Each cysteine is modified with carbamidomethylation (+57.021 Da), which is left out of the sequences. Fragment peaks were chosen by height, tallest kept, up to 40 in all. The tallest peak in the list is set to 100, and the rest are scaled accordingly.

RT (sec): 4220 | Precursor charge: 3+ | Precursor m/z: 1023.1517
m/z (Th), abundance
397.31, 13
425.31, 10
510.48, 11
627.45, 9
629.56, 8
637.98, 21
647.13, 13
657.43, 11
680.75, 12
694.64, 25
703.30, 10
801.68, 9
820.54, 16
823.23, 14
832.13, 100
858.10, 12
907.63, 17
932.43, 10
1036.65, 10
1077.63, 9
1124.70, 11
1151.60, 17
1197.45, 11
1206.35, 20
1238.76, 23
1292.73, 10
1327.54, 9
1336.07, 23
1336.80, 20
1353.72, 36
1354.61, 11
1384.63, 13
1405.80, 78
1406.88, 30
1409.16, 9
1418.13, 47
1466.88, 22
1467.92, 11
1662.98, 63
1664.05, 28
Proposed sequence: NGELEQDYKNTLPVLDSDESYFLYSK, 0.99
Modified residues: none; Elemental formula: C137H203N31O49; Theoretical neutral mass: 3066.4346 Da; Precursor mass error: -0.4 ppm; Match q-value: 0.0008; Measured neutral mass: 3066.433 Da
Interpreted peaks:
ion	m/z
y3	397.31
y4	510.48
b11++	647.13
y5	657.43
b14++	801.68
y6	820.54
y14-H2O++	823.23
y14++	832.13
b15++	858.10
y7	907.63
b8-NH3	932.43
y8	1036.65
b9	1077.63
b20++	1124.70
y9	1151.60
b21-H2O++	1197.45
b21++	1206.35
y10	1238.76
b11	1292.73
b23-H2O++ or y22++	1327.54
b23++	1336.07
y11	1353.72
y11 isotope	1354.61
y23++	1384.63
b12	1405.80
b12 isotope	1406.88
b24++	1418.13
y12	1466.88
y12 isotope	1467.92
y14	1662.98
y14 isotope	1664.05

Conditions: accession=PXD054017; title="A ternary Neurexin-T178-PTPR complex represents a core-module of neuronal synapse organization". Species listed for the study: Mus musculus and Rattus norvegicus. Recorded for this sample: material: brain membrane fraction; treatment: affinity purification with anti-NLGN3; method: Orbitrap Elite, CID top10. enzyme=trypsin. Fragmentation technique: CID. Fragment tolerance: 0.5 m/z.